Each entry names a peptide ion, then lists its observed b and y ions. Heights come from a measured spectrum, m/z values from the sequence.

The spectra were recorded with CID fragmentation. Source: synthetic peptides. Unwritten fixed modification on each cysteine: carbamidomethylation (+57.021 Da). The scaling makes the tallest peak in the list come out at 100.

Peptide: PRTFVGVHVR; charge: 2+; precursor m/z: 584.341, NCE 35
175.1190; 25 [y_1]
254.1611; 26 [b_2]
274.1874; 7 [y_2]
284.1717; 5 [y_5++]
301.1765; 2 [b_5++]
355.2088; 8 [b_3]
379.2214; 2 [b_7++]
407.2401; 11 [y_7++]
411.2463; 20 [y_3]
447.7509; 49 [b_8++]
457.7640; 6 [y_8++]
497.2851; 35 [b_9++]
502.2773; 9 [b_4]
510.3147; 20 [y_4]
535.8145; 28 [y_9++]
567.3362; 100 [y_5]
601.3456; 13 [b_5]
658.3671; 10 [b_6]
666.4045; 22 [y_6]
757.4355; 45 [b_7]
813.4730; 23 [y_7]
894.4944; 20 [b_8]
914.5207; 90 [y_8]
993.5629; 54 [b_9]
1070.6218; 1 [y_9]

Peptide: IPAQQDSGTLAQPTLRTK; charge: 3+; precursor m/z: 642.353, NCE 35
211.1441; 1 [b_2]
248.1605; 1 [y_2]
282.1812; 1 [b_3]
358.2267; 17 [y_6++]
404.2616; 2 [y_3]
410.2398; 4 [b_4]
422.2560; 1 [y_7++]
457.7745; 4 [y_8++]
514.3166; 2 [y_9++]
517.3456; 3 [y_4]
538.2984; 2 [b_5]
564.8404; 1 [y_10++]
618.3933; 5 [y_5]
636.8671; 4 [y_12++]
653.3253; 3 [b_6]
694.3806; 5 [y_13++]
715.4461; 100 [y_6]
740.3574; 1 [b_7]
758.4099; 20 [y_14++]
797.3788; 2 [b_8]
822.4392; 12 [y_15++]
839.4496; 2 [b_16++]
843.5047; 14 [y_7]
857.9578; 52 [y_16++]
889.9734; 2 [b_17++]
898.4265; 22 [b_9]
906.4841; 25 [y_17++]
914.5418; 6 [y_8]
1011.5106; 10 [b_10]
1027.6259; 1 [y_9]
1082.5476; 6 [b_11]
1128.6736; 1 [y_10]
1210.6062; 5 [b_12]
1272.7271; 1 [y_12]
1521.7908; 1 [b_15]

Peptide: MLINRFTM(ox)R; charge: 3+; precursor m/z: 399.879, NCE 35
175.1190; 6 [y_1]
212.1047; 1 [y_3++]
245.1318; 16 [b_2]
285.6389; 1 [y_4++]
314.6836; 2 [b_5++]
322.1544; 1 [y_2]
358.2159; 2 [b_3]
363.6894; 1 [y_5++]
388.2178; 7 [b_6++]
420.7109; 9 [y_6++]
423.2020; 1 [y_3]
438.7416; 1 [b_7++]
472.2588; 1 [b_4]
477.2529; 100 [y_7++]
512.2593; 1 [b_8++]
533.7949; 45 [y_8++]
570.2704; 1 [y_4]
628.3599; 1 [b_5]
775.4283; 1 [b_6]
1066.5826; 1 [y_8]

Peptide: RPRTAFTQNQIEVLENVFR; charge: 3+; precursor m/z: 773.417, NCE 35
254.1611; 5 [b_2]
256.1586; 3 [b_4++]
268.1530; 2 [y_4++]
291.6772; 1 [b_5++]
322.1874; 3 [y_2]
332.6743; 3 [y_5++]
365.2114; 1 [b_6++]
389.2163; 4 [y_6++]
410.2623; 6 [b_3]
421.2558; 8 [y_3]
479.7645; 5 [b_8++]
503.2718; 9 [y_8++]
511.3099; 11 [b_4]
535.2987; 30 [y_4]
536.7859; 20 [b_9++]
559.8138; 9 [y_9++]
582.3470; 7 [b_5]
600.8152; 33 [b_10++]
623.8431; 9 [y_10++]
657.3573; 24 [b_11++]
664.3413; 31 [y_5]
680.8646; 13 [y_11++]
721.8786; 48 [b_12++]
729.4155; 31 [b_6]
771.4128; 1 [b_13++]
777.4254; 9 [y_6]
795.4177; 13 [y_13++]
827.9548; 14 [b_14++]
830.4631; 13 [b_7]
868.9520; 12 [y_14++]
876.4938; 100 [y_7]
892.4761; 67 [b_15++]
949.4976; 53 [b_16++]
954.9943; 16 [y_16++]
958.5217; 13 [b_8]
999.0318; 11 [b_17++]
1005.5364; 68 [y_8]
1033.0449; 35 [y_17++]
1081.5713; 34 [y_18++]
1118.6205; 24 [y_9]
1246.6790; 6 [y_10]
1313.7073; 2 [b_11]
1360.7219; 3 [y_11]
1442.7499; 1 [b_12]
1488.7805; 1 [y_12]
1736.8966; 1 [y_14]
1908.9814; 2 [y_16]

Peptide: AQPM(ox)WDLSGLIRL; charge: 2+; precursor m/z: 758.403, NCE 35
288.2030; 1 [y_2]
297.1557; 1 [b_3]
386.2580; 1 [y_7++]
401.2871; 1 [y_3]
444.1911; 1 [b_4]
514.3712; 1 [y_4]
536.8111; 1 [y_9++]
571.3926; 1 [y_5]
610.3288; 1 [y_10++]
630.2704; 1 [b_5]
658.8552; 100 [y_11++]
692.8557; 2 [b_12++]
722.8845; 1 [y_12++]
745.2974; 1 [b_6]
771.5087; 1 [y_7]
858.3815; 1 [b_7]
886.5356; 1 [y_8]
945.4135; 1 [b_8]
1002.4349; 1 [b_9]
1072.6150; 2 [y_9]
1115.5190; 1 [b_10]
1219.6504; 1 [y_10]
1228.6030; 1 [b_11]
1316.7031; 7 [y_11]

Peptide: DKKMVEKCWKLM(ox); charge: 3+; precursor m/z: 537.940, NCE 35
166.0532; 4 [y_1]
204.1198; 1 [y_3++]
244.1292; 4 [b_2]
252.1360; 1 [b_4++]
279.1373; 4 [y_2]
297.1594; 1 [y_4++]
301.6702; 1 [b_5++]
366.1915; 1 [b_6++]
372.2242; 2 [b_3]
377.1747; 17 [y_5++]
407.2323; 8 [y_3]
430.2390; 11 [b_7++]
441.2222; 12 [y_6++]
503.2646; 9 [b_4]
505.7435; 14 [y_7++]
555.2777; 5 [y_8++]
593.3116; 25 [y_4]
602.3331; 8 [b_5]
603.2939; 7 [b_9++]
620.7980; 25 [y_9++]
667.3414; 16 [b_10++]
684.8455; 100 [y_10++]
723.8834; 14 [b_11++]
731.3756; 17 [b_6]
748.8929; 1 [y_11++]
753.3422; 24 [y_5]
859.4706; 6 [b_7]
881.4372; 2 [y_6]
1010.4798; 1 [y_7]
1019.5012; 1 [b_8]
1109.5482; 1 [y_8]
1205.5806; 1 [b_9]
1240.5887; 1 [y_9]

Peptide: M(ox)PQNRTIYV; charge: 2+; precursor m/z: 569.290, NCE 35
245.0954; 3 [b_2]
281.1496; 45 [y_2]
322.1527; 1 [b_5++]
326.1949; 1 [y_5++]
372.6765; 6 [b_6++]
373.1540; 6 [b_3]
383.2163; 1 [y_6++]
394.2336; 1 [y_3]
429.2185; 25 [b_7++]
447.2456; 4 [y_7++]
487.1969; 2 [b_4]
495.7720; 6 [y_8++]
510.7502; 100 [b_8++]
643.2980; 3 [b_5]
651.3824; 2 [y_5]
744.3458; 5 [b_6]
765.4254; 8 [y_6]
857.4298; 63 [b_7]
893.4839; 9 [y_7]
990.5367; 2 [y_8]
1020.4931; 3 [b_8]

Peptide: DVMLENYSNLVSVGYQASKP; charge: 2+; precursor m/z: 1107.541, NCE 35
331.1976; 1 [y_3]
346.1431; 1 [b_3]
402.2347; 5 [y_4]
459.2272; 1 [b_4]
518.2771; 1 [y_10++]
530.2933; 5 [y_5]
588.2698; 4 [b_5]
675.3566; 3 [y_13++]
693.3566; 9 [y_6]
702.3127; 2 [b_6]
750.3781; 82 [y_7]
849.4465; 19 [y_8]
865.3760; 15 [b_7]
878.4310; 1 [y_16++]
934.9731; 4 [y_17++]
936.4785; 100 [y_9]
952.4081; 6 [b_8]
1000.4933; 5 [y_18++]
1035.5470; 22 [y_10]
1050.0275; 21 [y_19++]
1066.4509; 6 [b_9]
1148.6310; 6 [y_11]
1179.5350; 22 [b_10]
1262.6740; 26 [y_12]
1278.6035; 68 [b_11]
1349.7059; 16 [y_13]
1365.6355; 7 [b_12]
1464.7039; 32 [b_13]
1512.7693; 4 [y_14]
1521.7253; 4 [b_14]
1626.8123; 3 [y_15]
1684.7887; 4 [b_15]
1755.8549; 2 [y_16]
1812.8473; 7 [b_16]
1868.9388; 1 [y_17]
1883.8844; 5 [b_17]
1970.9164; 5 [b_18]

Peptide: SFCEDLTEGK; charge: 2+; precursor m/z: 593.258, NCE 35
204.1343; 6 [y_2]
235.1077; 16 [b_2]
274.1579; 1 [y_5++]
331.6714; 1 [y_6++]
333.1768; 8 [y_3]
395.1384; 10 [b_3]
396.1927; 1 [y_7++]
434.2245; 18 [y_4]
476.2080; 94 [y_8++]
524.1810; 6 [b_4]
547.3086; 8 [y_5]
549.7422; 8 [y_9++]
639.2079; 4 [b_5]
662.3356; 20 [y_6]
752.2920; 7 [b_6]
791.3781; 43 [y_7]
853.3397; 5 [b_7]
951.4088; 100 [y_8]
982.3823; 5 [b_8]
1039.4037; 2 [b_9]
1098.4772; 1 [y_9]

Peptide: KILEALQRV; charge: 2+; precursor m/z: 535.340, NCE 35
242.1863; 7 [b_2]
258.1686; 1 [y_4++]
274.1874; 5 [y_2]
278.1787; 1 [b_5++]
355.2704; 6 [b_3]
358.2085; 1 [y_6++]
398.7500; 1 [b_7++]
402.2459; 12 [y_3]
414.7505; 1 [y_7++]
471.2926; 1 [y_8++]
476.8005; 23 [b_8++]
484.3130; 7 [b_4]
515.3300; 19 [y_4]
555.3501; 4 [b_5]
586.3671; 38 [y_5]
668.4341; 6 [b_6]
715.4097; 40 [y_6]
796.4927; 3 [b_7]
828.4938; 100 [y_7]
941.5778; 44 [y_8]
952.5938; 1 [b_8]

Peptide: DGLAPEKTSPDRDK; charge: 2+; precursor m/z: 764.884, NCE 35
262.1397; 1 [y_2]
286.1397; 8 [b_3]
356.1872; 1 [b_7++]
357.1768; 5 [b_4]
409.7038; 1 [y_7++]
418.2408; 12 [y_3]
450.2271; 1 [b_9++]
454.2296; 1 [b_5]
473.7513; 4 [y_8++]
533.2678; 1 [y_4]
538.2725; 1 [y_9++]
556.2669; 1 [b_11++]
583.2722; 1 [b_6]
586.7990; 51 [y_10++]
622.3175; 16 [y_11++]
630.3206; 7 [y_5]
634.3175; 12 [b_12++]
678.8595; 4 [y_12++]
691.8309; 54 [b_13++]
707.3702; 100 [y_13++]
711.3672; 4 [b_7]
717.3526; 13 [y_6]
812.4149; 7 [b_8]
818.4003; 20 [y_7]
899.4469; 4 [b_9]
946.4952; 12 [y_8]
996.4996; 2 [b_10]
1075.5378; 3 [y_9]
1111.5266; 11 [b_11]
1172.5906; 34 [y_10]
1243.6277; 4 [y_11]
1267.6277; 2 [b_12]
1382.6547; 3 [b_13]

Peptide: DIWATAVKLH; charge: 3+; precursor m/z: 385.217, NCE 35
156.0768; 2 [y_1]
199.1315; 1 [y_3++]
229.1183; 10 [b_2]
248.6657; 1 [y_4++]
269.1608; 1 [y_2]
284.1843; 1 [y_5++]
334.7081; 1 [y_6++]
370.2267; 10 [y_7++]
397.2558; 1 [y_3]
415.1976; 1 [b_3]
443.2451; 1 [b_8++]
463.2664; 100 [y_8++]
486.2347; 1 [b_4]
496.3242; 1 [y_4]
499.7871; 1 [b_9++]
519.8083; 1 [y_9++]
567.3613; 1 [y_5]
587.2824; 1 [b_5]
658.3195; 1 [b_6]
668.4090; 1 [y_6]
739.4461; 1 [y_7]
757.3879; 1 [b_7]
885.4828; 1 [b_8]

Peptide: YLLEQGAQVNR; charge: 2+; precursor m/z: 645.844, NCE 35
277.1547; 43 [b_2]
289.1619; 28 [y_2]
294.1666; 1 [y_5++]
386.7067; 9 [y_7++]
388.2303; 37 [y_3]
390.2387; 19 [b_3]
451.2279; 2 [y_8++]
507.7700; 69 [y_9++]
516.2889; 50 [y_4]
519.2813; 30 [b_4]
564.3120; 9 [y_10++]
587.3260; 23 [y_5]
644.3475; 1 [y_6]
647.3399; 1 [b_5]
704.3614; 8 [b_6]
772.4060; 100 [y_7]
775.3985; 17 [b_7]
901.4486; 81 [y_8]
903.4570; 21 [b_8]
1002.5255; 27 [b_9]
1014.5327; 77 [y_9]
1116.5684; 10 [b_10]
1127.6167; 1 [y_10]